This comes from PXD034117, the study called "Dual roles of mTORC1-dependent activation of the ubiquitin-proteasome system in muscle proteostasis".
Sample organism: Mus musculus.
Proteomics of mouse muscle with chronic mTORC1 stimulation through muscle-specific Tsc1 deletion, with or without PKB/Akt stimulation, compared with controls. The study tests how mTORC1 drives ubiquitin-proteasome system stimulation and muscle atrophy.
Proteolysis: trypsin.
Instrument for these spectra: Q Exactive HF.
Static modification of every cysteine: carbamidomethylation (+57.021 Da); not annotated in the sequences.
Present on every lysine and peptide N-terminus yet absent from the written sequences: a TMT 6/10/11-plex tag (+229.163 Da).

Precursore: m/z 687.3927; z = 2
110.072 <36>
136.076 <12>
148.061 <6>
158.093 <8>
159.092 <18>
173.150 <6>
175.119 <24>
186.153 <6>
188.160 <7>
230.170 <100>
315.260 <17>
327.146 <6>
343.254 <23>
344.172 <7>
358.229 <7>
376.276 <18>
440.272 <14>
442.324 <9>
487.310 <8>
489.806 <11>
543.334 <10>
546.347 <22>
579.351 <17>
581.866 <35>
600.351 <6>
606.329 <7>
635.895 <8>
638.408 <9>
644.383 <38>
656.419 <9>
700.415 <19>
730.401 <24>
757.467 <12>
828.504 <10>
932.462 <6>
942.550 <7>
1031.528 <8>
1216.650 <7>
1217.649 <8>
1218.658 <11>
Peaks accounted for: 230.170 = whole tag, 644.383 = b4, 175.119 = y1, 730.401 = y6, 343.254 = b1, 159.092 = Imm-W, 315.260 = a1, 757.467 = b5, 828.504 = b6, 442.324 = b2, 1031.528 = y9, 158.093 = y1-NH3, 942.550 = b7, 344.172 = y2-NH3, 932.462 = y8
Likeliest peptide: LVSDIANAWR
Certainty: firm
PTMs: only the fixed ones; Formula: C59[13C]4H101N16[15N]O17; Monoisotopic mass: 1372.7666 Da; Precursor error: +3.1 ppm; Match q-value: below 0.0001; Protein: Alpha-actinin-3 (Actn3, O88990); Species: Mus musculus; Residues the ladder does not order: S3-D4, A8-W9